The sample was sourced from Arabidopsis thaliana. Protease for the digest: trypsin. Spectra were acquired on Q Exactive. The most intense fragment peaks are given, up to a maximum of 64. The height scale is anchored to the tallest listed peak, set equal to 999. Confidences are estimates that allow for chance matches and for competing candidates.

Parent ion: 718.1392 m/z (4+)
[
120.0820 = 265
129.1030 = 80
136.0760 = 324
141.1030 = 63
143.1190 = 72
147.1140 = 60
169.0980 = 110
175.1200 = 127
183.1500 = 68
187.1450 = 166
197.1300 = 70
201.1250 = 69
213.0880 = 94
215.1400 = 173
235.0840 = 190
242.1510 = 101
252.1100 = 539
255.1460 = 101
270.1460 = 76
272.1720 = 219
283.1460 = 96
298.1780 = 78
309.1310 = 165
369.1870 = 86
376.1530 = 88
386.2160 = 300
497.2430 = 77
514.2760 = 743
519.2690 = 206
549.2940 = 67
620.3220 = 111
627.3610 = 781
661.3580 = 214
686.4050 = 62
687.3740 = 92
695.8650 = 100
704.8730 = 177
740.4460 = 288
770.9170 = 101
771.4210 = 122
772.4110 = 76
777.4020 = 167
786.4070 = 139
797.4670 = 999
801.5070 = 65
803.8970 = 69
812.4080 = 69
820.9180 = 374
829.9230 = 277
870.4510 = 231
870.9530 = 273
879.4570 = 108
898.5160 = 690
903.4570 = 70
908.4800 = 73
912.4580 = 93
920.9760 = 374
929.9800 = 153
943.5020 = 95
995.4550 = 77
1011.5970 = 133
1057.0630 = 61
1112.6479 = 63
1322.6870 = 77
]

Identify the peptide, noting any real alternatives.
NHGPIPIVDHLQSYSVTLTGLIQNPR (99%)

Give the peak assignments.
136.0760 is imm(Y), 175.1200 is y1, 187.1450 is int(TL-CO), 197.1300 is int(TL-H2O), 201.1250 is int(VT), 215.1400 is int(TL), 235.0840 is b2-NH3, 242.1510 is int(LQ), 252.1100 is b2, 255.1460 is y2-NH3, 272.1720 is y2, 309.1310 is b3, 369.1870 is y3-NH3, 386.2160 is y3, 514.2760 is y4, 519.2690 is b5, 620.3220 is b17+++, 627.3610 is y5, 661.3580 is b12++, 695.8650 is b13-H2O++, 704.8730 is b13++, 740.4460 is y6, 777.4020 is b14-H2O++, 786.4070 is b14++, 797.4670 is y7, 820.9180 is b15-H2O++, 829.9230 is b15++, 870.4510 is b16-H2O++, 870.9530 is b16-H2O++ isotope, 879.4570 is b16++, 898.5160 is y8, 920.9760 is b17-H2O++, 929.9800 is b17++, 943.5020 is b9, 1011.5970 is y9, 1112.6479 is y10

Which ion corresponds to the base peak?
The signal at m/z 797.4670 corresponds to y7, namely the last 7 residues (GLIQNPR), charge 1+.

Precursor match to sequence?
With a calculated m/z of 718.1384, the error comes to +1.1 ppm.

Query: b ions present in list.
b2, b3, b5, b9, b12, b13, b14, b15, b16 and b17.

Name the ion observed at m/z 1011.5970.
m/z 1011.5970 is due to y9, that is, the last 9 residues (LTGLIQNPR), charge 1+.